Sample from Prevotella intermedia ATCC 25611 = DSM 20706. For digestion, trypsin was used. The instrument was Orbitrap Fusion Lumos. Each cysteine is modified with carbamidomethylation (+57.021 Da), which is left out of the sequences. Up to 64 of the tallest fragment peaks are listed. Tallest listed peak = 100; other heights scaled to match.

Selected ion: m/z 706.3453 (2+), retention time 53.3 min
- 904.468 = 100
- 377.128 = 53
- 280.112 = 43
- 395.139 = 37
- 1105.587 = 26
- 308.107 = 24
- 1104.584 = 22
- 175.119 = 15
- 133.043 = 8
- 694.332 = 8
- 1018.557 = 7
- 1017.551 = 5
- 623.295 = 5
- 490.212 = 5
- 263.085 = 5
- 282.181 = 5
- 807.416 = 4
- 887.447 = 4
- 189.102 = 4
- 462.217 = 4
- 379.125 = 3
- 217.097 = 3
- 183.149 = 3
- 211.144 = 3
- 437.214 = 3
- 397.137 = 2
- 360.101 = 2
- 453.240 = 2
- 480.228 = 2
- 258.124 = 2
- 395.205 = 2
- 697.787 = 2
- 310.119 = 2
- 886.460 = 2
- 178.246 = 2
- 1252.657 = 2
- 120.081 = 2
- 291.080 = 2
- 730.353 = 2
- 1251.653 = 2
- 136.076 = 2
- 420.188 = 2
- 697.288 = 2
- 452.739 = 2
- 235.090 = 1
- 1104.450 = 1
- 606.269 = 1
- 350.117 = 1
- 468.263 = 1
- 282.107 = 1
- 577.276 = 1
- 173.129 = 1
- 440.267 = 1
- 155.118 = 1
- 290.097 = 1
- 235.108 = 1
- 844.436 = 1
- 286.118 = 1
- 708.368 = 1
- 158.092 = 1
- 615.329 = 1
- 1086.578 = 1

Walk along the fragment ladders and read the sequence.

Precursor m/z 706.3453, charge 2+, neutral mass 1410.676 Da.

In the y series, reading runs from the C-terminus and begins at water plus a proton (19.018):
y1 175.119: +156.101 = R
y3 437.214: +262.095 = possibly D + F, or M + M
y4 623.295: +186.081 = W
y5 694.332: +71.037 = A
y6 807.416: +113.084 = L/I
y7 904.468: +97.052 = P
y8 1017.551: +113.083 = L/I
y9 1104.584: +87.033 = S
y10 1251.653: +147.069 = F
Final y -> MH+: 160.03 = C(+57.02)

Take a proton (1.007) as the start and read the b series from the N-terminus:
b2 308.107: +307.100 = possibly C(+57.02) + F
b3 395.139: +87.032 = S

Reading, N- to C-terminus: CFSLPLAW{262.095}R (unresolved stretches are given as masses). L = Leu or Ile.

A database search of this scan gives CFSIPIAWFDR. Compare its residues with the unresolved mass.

Gap 262.095 -> FD (262.095)
Its calculated mass is 1410.675 Da, and the precursor gives 1410.676.

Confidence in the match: 99%
Identified fragments: y1 +R = 175.119 | y3 +FD = 437.214 | y4 +W = 623.295 | y5 +A = 694.332 | y6 +I = 807.416 | y7 +P = 904.468 | y7++ = 452.739 | y8 +I = 1017.551 | y9 +S = 1104.584 | y10 +F = 1251.653 | b2 +CF = 308.107 | b3 +S = 395.139 | y1-NH3 = 158.092 | y3-NH3 = 420.188 | y4-NH3 = 606.269 | y6-H2O++ = 395.205 | y7-H2O = 886.460 | y7-NH3 = 887.447 | y9-H2O = 1086.578 | b2-H2O = 290.097 | b3-H2O = 377.128 | b4-H2O = 490.212 | a1 = 133.043 | a2 = 280.112 | int(IP-CO) = 183.149 | int(IP) = 211.144 | int(FS-H2O) = 217.097 | int(FS) = 235.108 | int(AW) = 258.124 | int(PIA) = 282.181 | int(PIAW) = 468.263 | int(PIAWF) = 615.329 | int(PIAWFD) = 730.353 | Imm-F = 120.081 | y9 iso1 = 1105.587 | y10 iso1 = 1252.657